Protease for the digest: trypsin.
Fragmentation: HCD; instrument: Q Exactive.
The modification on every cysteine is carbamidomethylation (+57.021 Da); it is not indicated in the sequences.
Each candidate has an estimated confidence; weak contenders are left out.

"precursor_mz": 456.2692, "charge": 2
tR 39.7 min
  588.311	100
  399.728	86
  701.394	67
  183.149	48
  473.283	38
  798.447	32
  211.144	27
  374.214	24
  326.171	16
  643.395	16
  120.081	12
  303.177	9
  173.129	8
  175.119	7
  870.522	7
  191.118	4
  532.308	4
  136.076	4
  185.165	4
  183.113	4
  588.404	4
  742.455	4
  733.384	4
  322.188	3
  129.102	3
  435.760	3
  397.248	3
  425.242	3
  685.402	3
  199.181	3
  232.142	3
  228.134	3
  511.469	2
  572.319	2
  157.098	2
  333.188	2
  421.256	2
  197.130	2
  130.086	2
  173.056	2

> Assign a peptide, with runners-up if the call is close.
#1 IPLDVAAGR	confident

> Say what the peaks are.
175.119 is y1 | 183.149 is a2 | 211.144 is b2 | 232.142 is y2 | 303.177 is y3 | 326.171 is int PLD | 374.214 is y4 | 399.728 is y8^2 | 425.242 is int PLDV | 473.283 is y5 | 588.311 is y6 | 701.394 is y7 | 798.447 is y8

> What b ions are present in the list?
b2.